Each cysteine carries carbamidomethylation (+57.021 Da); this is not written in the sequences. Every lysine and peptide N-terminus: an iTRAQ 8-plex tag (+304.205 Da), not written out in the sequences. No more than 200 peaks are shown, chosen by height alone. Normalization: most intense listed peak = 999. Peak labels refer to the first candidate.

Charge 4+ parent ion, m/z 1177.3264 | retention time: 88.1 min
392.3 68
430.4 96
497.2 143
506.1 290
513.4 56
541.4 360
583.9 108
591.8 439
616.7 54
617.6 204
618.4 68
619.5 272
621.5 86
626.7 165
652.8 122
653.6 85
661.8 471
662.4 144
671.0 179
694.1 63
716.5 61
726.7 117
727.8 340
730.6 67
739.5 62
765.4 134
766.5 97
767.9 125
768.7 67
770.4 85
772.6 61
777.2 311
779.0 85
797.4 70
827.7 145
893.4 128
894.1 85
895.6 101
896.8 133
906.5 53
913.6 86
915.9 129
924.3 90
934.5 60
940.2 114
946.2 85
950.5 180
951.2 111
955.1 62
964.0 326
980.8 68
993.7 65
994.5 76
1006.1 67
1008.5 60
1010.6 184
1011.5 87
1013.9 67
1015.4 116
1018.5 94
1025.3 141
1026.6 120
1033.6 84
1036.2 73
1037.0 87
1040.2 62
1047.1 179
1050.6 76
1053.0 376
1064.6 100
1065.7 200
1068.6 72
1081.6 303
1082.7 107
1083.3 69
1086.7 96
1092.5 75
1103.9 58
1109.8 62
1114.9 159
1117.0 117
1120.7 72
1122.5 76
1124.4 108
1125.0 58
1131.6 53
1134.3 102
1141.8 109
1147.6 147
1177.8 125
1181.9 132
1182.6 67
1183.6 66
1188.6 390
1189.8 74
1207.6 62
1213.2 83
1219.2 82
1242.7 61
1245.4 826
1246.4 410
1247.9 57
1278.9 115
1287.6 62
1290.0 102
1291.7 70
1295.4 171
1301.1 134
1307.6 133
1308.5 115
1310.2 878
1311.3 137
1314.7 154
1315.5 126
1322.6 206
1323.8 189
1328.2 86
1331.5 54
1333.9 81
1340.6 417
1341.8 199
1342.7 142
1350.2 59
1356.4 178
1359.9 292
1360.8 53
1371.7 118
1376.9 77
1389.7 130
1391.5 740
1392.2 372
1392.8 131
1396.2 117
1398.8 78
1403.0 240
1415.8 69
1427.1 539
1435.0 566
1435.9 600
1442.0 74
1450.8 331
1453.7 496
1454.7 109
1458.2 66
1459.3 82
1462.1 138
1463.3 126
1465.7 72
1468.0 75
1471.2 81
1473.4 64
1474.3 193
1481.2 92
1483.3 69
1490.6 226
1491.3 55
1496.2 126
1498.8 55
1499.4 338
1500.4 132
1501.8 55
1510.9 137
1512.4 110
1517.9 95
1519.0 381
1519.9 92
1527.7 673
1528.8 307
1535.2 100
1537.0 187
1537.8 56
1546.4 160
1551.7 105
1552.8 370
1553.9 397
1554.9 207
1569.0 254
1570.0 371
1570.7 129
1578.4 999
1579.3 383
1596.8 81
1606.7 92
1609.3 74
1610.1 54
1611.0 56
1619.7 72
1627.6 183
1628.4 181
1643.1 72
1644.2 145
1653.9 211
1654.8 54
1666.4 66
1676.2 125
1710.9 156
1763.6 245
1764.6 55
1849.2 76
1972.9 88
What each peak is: 430.4 is y4 | 770.4 is y7 | 1114.9 is y19++ | 1245.4 is y21++ | 1391.5 is y23++ | 1435.0 is y24++ | 1498.8 is y25++ | 1527.7 is y26++ | 1627.6 is y28++ | 392.3 is b1 | 619.5 is b3 | 895.6 is b5 | 1010.6 is b6 | 1081.6 is b7 | 1182.6 is b8 | 1340.6 is b10 | 1453.7 is b11 | 1552.8 is b12 | 1653.9 is b13 | 1710.9 is b14 | 1322.6 is b10-H2O | 1011.5 is b6 13C | 1082.7 is b7 13C | 1323.8 is b10-H2O 13C | 1341.8 is b10 13C | 1454.7 is b11 13C | 1553.9 is b12 13C
Rank 1: SNLFEDATSALVTGQSYENM[Oxidation]VTEIMSM[Dioxidation]GYEREQVIAALR
Match probability: 0.25
Next best: SNLFEDATSALVTGQSYENM[Oxidation]VTEIM[Dioxidation]SMGYEREQVIAALR (prob. 0.10)
The doubt is over which residue is modified.

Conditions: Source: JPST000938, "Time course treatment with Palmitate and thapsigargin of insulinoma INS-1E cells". Sample organism: Rattus rattus. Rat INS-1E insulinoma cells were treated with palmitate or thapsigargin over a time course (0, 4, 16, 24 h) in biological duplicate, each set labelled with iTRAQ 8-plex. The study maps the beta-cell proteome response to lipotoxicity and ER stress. The sample: material: INS-1E insulinoma cells; strain: INS-1E. The digestion used trypsin. The mass spectrometer used was LTQ Orbitrap Velos, with CID as the fragmentation method. Fragments were measured at unit resolution, so match them within 0.5 m/z.